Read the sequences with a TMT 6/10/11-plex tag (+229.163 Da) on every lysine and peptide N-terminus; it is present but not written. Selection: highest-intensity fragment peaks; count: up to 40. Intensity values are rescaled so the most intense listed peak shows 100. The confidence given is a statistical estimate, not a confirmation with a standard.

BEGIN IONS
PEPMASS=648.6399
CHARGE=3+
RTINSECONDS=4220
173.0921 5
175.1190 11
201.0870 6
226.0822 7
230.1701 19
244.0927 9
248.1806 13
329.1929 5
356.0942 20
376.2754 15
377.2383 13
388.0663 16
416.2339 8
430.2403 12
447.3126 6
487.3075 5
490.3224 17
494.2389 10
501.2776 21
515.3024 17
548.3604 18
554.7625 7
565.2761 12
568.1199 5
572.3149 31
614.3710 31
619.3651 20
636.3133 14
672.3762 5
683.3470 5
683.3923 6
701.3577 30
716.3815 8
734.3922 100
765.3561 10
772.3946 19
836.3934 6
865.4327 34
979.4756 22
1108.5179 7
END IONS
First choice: FIEDMNEAEAATAM(ox)R
How sure: secure
Modifications: oxidation on M14 | Elemental formula: C78[13C]4H131N20[15N]O29S2 | Theoretical neutral mass: 1942.8968 Da | Error: +0.6 ppm | Bond coverage: 12 of 14 | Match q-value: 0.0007 | Source protein: Ubiquitin carboxyl-terminal hydrolase (Usp14, Q9VKZ8) | Observed mass: 1942.898 Da | Order taken from the database: T12-M14
Peaks accounted for:
mz,ion
173.0921,internal AT
175.1190,y1
201.0870,internal EA
226.0822,internal NE-H2O
230.1701,whole tag
244.0927,internal NE
329.1929,y3-CH4SO
377.2383,b1
430.2403,y4-CH4SO
490.3224,b2
494.2389,y4
501.2776,y5-CH4SO
565.2761,y5
572.3149,y6-CH4SO
619.3651,b3
636.3133,y6
701.3577,y7-CH4SO
716.3815,b4-H2O
734.3922,b4
765.3561,y7
772.3946,y8-CH4SO
836.3934,y8
865.4327,b5
979.4756,b6
1108.5179,b7

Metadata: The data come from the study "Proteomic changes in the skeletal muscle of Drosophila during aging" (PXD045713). The sample was prepared from Drosophila melanogaster. Sample details: run type: fraction series; strain: w1118; material: thorax (skeletal muscle), male; mixed conditions: age 1 week and 8 weeks; fraction: 7. Digestion protease: trypsin. Tandem mass spectra were obtained on Orbitrap Fusion by means of HCD fragmentation.